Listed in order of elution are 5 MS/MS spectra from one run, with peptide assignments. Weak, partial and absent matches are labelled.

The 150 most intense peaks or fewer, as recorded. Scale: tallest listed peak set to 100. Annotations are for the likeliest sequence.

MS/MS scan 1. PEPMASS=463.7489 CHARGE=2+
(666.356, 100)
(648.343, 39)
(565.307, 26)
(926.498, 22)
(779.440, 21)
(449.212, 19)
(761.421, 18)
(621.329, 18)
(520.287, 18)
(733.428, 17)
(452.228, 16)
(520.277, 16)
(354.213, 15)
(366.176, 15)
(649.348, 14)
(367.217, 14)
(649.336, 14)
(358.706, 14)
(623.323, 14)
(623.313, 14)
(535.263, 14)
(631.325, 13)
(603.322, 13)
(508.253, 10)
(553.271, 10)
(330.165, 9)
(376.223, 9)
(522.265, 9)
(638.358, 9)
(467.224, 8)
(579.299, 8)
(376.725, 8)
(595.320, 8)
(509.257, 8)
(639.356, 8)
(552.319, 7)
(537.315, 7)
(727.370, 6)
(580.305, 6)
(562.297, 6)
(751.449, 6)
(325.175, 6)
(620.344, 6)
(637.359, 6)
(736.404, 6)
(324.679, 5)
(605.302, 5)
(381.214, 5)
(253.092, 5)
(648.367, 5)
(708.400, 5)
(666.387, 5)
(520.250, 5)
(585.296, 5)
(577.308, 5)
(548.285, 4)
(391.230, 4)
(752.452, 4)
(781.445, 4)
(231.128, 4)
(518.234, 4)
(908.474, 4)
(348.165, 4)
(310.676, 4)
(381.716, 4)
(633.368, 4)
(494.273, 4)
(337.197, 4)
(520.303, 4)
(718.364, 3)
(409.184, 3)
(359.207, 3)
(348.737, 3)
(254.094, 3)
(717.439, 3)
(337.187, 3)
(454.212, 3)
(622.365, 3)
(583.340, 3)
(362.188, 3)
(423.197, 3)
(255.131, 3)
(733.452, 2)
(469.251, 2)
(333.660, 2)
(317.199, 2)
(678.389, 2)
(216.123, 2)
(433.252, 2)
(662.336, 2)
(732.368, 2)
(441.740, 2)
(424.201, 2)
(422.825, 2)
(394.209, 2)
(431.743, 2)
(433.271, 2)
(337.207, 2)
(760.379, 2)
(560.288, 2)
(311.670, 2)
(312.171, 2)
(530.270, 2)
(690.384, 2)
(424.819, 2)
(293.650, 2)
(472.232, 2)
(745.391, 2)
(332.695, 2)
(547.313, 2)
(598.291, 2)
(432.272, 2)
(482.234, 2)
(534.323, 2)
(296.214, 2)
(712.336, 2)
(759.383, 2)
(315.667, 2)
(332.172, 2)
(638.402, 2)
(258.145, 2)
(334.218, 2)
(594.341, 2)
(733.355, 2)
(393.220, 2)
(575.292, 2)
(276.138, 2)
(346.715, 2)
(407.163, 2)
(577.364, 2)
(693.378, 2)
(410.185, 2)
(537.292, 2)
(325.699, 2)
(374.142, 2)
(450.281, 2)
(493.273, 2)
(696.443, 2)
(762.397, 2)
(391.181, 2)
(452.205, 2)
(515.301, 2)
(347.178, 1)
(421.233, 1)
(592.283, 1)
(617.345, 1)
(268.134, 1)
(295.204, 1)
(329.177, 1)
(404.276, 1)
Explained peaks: 362.188 = y3; 727.370 = y6; 337.197 = b3; 452.228 = b4; 565.307 = b5; 666.356 = b6; 779.440 = b7; 548.285 = b5-NH3; 648.343 = b6-H2O; 649.336 = b6-NH3; 324.679 = b6-H2O^2; 761.421 = b7-H2O; 381.214 = b7-H2O^2; 537.315 = a5; 638.358 = a6; 751.449 = a7; 926.498 = precursor; 330.165 = internal DLT; 366.176 = internal HDL; 467.224 = internal HDLT; 494.273 = internal KHDL; 381.716 = b7-H2O^2 13C; 649.348 = b6-H2O 13C; 752.452 = a7 13C
Interpretation: AKHDLTIE
Est. probability: 98%

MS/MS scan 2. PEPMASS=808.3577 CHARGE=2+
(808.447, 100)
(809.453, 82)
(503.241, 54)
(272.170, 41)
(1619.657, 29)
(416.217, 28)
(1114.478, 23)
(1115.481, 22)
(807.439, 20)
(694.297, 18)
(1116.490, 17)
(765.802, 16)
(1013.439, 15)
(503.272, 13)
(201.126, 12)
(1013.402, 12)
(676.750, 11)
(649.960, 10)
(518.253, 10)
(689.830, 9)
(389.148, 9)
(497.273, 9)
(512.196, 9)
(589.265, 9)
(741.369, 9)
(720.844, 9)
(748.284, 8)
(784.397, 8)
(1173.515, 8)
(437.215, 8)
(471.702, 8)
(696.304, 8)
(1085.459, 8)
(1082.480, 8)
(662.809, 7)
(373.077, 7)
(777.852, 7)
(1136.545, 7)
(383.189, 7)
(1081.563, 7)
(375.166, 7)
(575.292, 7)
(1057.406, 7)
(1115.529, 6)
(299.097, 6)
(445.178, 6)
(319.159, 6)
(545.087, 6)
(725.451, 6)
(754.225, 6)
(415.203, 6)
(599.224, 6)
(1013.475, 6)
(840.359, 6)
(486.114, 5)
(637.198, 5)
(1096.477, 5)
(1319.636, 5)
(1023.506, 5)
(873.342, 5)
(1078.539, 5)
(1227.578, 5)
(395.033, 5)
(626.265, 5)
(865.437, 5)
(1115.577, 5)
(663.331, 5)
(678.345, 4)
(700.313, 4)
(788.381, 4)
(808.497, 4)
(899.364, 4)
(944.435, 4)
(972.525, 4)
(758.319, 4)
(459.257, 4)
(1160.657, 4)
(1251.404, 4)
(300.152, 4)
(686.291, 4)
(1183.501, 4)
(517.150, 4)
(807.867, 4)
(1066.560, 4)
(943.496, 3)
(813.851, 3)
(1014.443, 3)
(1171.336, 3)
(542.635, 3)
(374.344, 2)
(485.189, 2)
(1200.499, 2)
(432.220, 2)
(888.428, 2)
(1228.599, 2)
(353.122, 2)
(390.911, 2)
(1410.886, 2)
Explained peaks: 319.159 = y3; 416.217 = y4; 503.241 = y5; 1013.439 = y10; 1114.478 = y11; 1227.578 = y12; 694.297 = y13^2; 389.148 = b3; 1200.499 = b11; 1096.477 = y11-H2O; 201.126 = a2; 375.166 = internal C(+57.02)IT; 1014.443 = y10 13C; 1115.481 = y11 13C; 1116.490 = y11 13C2
Interpretation: DIC(+57.02)ITN(-17.03)GPC(+57.02)VSPDGK
Est. probability: 70%

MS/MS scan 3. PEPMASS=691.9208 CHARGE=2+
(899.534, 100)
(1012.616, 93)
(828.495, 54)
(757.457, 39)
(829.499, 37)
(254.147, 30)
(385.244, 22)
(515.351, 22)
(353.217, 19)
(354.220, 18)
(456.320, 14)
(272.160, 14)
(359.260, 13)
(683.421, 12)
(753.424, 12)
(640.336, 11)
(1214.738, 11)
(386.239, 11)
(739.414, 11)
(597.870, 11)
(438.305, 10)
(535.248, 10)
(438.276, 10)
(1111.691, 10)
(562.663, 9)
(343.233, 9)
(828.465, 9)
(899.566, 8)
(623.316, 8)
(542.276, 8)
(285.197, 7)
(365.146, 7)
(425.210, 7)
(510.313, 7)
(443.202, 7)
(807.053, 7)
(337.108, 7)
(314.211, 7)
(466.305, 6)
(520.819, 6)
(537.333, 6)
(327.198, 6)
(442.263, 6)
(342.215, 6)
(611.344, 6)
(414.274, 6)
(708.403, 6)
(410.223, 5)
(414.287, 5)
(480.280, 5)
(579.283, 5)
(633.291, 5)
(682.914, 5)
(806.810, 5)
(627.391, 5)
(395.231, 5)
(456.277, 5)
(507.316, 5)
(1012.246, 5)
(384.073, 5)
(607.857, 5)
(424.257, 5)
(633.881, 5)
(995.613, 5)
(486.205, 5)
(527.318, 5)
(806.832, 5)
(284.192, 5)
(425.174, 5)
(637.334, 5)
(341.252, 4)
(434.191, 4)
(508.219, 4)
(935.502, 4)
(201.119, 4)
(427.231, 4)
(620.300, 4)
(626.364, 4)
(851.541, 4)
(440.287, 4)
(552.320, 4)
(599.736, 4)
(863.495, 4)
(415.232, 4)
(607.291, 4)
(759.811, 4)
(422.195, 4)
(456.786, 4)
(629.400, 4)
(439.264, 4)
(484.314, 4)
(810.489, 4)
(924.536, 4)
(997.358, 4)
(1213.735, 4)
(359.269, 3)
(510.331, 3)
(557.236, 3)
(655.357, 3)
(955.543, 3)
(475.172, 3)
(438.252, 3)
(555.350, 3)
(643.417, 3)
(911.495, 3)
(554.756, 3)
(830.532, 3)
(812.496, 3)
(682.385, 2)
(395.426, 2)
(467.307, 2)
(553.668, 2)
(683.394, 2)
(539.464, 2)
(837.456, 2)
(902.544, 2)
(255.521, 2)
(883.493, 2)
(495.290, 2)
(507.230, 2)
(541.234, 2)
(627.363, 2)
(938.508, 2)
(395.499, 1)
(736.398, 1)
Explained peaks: 359.269 = y3; 515.351 = y5; 643.417 = y6; 757.457 = y7; 828.495 = y8; 899.534 = y9; 1012.616 = y10; 1111.691 = y11; 272.160 = b3; 484.314 = b5; 555.350 = b6; 597.870 = y12-H2O^2; 633.881 = y13-NH3^2; 254.147 = b3-H2O; 353.217 = b4-H2O; 466.305 = b5-H2O; 537.333 = b6-H2O; 456.320 = a5; 682.914 = precursor-H2O^2; 385.244 = internal ATVL; 467.307 = b5-H2O 13C; 829.499 = y8 13C
Interpretation: VATVLAANQGVVLK
Est. probability: 99%

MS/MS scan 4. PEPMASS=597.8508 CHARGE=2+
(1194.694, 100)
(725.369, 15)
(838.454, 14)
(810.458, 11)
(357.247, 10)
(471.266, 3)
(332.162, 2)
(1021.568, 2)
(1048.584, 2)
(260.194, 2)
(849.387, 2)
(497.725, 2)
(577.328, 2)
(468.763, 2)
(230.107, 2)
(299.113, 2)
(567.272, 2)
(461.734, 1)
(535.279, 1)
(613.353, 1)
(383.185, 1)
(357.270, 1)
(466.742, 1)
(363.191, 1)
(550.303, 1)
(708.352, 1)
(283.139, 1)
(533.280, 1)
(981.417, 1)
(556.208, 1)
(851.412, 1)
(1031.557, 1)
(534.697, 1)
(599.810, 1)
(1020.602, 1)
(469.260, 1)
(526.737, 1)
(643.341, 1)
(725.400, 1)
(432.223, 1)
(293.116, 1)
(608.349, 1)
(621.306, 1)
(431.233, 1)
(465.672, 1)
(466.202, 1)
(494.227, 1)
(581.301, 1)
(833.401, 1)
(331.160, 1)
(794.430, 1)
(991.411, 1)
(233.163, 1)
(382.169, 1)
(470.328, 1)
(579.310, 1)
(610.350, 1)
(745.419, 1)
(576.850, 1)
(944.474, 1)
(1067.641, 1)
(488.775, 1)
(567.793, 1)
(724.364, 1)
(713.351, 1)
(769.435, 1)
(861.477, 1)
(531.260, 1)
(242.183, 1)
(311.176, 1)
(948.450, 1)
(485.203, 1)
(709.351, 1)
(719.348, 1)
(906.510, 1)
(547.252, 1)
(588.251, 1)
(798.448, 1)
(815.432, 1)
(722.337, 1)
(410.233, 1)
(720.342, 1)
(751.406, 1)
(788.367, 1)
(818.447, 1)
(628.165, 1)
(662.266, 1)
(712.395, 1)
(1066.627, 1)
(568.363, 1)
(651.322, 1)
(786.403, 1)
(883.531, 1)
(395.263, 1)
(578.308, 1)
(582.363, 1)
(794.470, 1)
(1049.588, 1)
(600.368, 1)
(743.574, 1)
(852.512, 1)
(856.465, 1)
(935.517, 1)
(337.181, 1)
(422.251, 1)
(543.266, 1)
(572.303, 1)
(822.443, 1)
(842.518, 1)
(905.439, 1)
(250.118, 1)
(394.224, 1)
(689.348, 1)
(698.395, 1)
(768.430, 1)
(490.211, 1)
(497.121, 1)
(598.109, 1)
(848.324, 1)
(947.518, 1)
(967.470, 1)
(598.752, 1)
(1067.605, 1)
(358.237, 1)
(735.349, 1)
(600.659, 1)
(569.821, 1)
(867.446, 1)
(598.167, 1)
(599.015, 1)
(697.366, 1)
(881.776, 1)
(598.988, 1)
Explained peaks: 260.194 = y2; 357.247 = y3; 470.328 = y4; 1066.627 = y9; 578.308 = b5; 725.369 = b6; 363.191 = b6^2; 838.454 = b7; 935.517 = b8; 1048.584 = b9; 242.183 = y2-H2O; 600.368 = y5-NH3; 708.352 = b6-NH3; 1031.557 = b9-NH3; 550.303 = a5; 810.458 = a7; 1194.694 = precursor; 709.351 = b6-NH3 13C; 1049.588 = b9 13C
Interpretation: QN(-17.03)RPVFIPLK
Est. probability: 25%
Other possibilities: Q(-17.03)NRPVFIPLK [10%]
The fragments leave the site open.

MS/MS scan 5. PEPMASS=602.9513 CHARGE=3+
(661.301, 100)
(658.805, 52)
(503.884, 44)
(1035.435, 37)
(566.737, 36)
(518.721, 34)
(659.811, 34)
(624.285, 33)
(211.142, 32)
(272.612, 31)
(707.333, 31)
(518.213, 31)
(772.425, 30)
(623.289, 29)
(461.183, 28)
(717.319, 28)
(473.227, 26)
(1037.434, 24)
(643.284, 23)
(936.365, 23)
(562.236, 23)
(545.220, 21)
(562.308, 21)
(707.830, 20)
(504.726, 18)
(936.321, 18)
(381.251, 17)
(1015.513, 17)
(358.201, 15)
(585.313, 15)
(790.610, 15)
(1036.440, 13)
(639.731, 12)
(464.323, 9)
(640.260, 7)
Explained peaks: 772.425 = y7; 461.183 = b4; 562.236 = b5; 661.301 = b6; 936.365 = b8; 1035.435 = b9; 518.213 = b9^2; 566.737 = b10^2; 623.289 = b11^2; 658.805 = b12^2; 707.333 = b13^2; 272.612 = b5-H2O^2; 643.284 = b6-H2O; 211.142 = internal PL; 381.251 = internal VPLA; 707.830 = b13^2 13C; 1036.440 = b9 13C
Interpretation: HHGETVC(+57.02)DVPLAPLFD
Est. probability: 99%

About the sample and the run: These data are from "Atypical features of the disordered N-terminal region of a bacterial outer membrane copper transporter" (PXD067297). This one is from Caulobacter vibrioides NA1000. Caulobacter vibrioides strains with mutated or truncated PcoB (outer membrane copper transporter) and PcoA were compared by proteomics of periplasmic/outer membrane fractions. The study asks how the PcoB N-terminal domain affects PcoA and PcoB abundance and stability. Sample conditions: strain: NA1000; medium: PYE. Digestion: trypsin. MS instrument: timsTOF Pro.